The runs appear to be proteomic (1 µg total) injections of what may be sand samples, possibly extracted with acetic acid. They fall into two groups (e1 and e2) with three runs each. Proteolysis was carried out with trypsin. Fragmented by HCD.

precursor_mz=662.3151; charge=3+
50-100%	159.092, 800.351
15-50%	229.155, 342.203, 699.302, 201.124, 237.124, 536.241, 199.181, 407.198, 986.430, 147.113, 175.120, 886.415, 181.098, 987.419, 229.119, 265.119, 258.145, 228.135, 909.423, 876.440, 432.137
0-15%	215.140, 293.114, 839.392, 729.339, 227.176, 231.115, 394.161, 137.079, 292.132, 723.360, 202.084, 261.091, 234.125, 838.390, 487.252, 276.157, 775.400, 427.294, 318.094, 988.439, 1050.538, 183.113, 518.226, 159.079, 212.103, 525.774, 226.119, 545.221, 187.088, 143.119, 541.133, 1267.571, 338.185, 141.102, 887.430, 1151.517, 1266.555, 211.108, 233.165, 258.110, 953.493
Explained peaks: 147.11 y1 | 276.16 y2 | 407.20 y3 | 536.24 y4 | 699.30 y5 | 800.35 y6 | 986.43 y7 | 227.18 b2 | 342.20 b3 | 886.42 b8 | 258.15 y2-H2O | 518.23 y4-H2O | 199.18 a2 | 201.12 int. LD-CO | 202.08 int. NS | 228.14 int. IN | 229.12 int. LD | 237.12 int. TY-CO | 261.09 int. EM | 265.12 int. TY | 293.11 int. YE | 318.09 int. SDD | 394.16 int. TYE | 432.14 int. NSDD | 159.09 imm(W)
Best hit: ILDINSDDLWTYEMEK, 0.99
Modifications: none
Chemical formula: C88H133N19O31S
Intensity explained: 58%
Bond coverage: 10 of 15
Observed mass: 1983.923 Da
Stretches of unproven order: I4-D8
Probably co-isolated: QEITEQYLNFLDNQADTFHYR, 4+, precursor 662.07. Ions: 175.12 y1 | 258.11 b2 | 338.19 y2 | 723.36 y5 | 729.34 b6 | 838.39 y6 | 909.42 y7 | 1266.56 y10